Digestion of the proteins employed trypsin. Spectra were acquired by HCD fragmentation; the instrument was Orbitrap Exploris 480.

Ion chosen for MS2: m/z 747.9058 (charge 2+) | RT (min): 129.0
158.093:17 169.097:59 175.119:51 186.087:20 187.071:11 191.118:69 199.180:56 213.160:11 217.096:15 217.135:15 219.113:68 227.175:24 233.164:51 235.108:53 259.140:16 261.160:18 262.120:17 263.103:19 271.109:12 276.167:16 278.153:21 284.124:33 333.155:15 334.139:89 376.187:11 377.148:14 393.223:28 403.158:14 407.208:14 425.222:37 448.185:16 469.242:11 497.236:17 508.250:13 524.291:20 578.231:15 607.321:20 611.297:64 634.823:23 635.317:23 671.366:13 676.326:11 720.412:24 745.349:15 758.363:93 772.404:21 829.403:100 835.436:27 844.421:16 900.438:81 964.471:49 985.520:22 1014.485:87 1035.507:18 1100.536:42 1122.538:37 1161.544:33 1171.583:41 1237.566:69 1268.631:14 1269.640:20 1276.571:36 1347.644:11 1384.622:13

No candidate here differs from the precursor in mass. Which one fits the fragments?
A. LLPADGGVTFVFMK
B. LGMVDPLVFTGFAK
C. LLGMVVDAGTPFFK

Choice A (LLPADGGVTFVFMK). b and y ions with a match: 11 for A, 0 for B and 3 for C.

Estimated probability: 99%
Ions assigned: 199.180 [a2]; 227.175 [b2]; 278.153 [y2]; 425.222 [y3]; 524.291 [y4]; 634.823 [y12^2]; 671.366 [y5]; 772.404 [y6]; 985.520 [y9]; 1100.536 [y10]; 1171.583 [y11]; 1268.631 [y12]; 1269.640 [y12+i]
Another precursor seems to contribute: FADFNAAFGFMTR/2 at m/z 747.85, with 175.119 [y1]; 219.113 [b2]; 276.167 [y2]; 334.139 [b3]; 407.208 [y3]; 611.297 [y5]; 758.363 [y6]; 829.403 [y7]; 900.438 [y8]; 1014.485 [y9]; 1161.544 [y10]; 1276.571 [y11]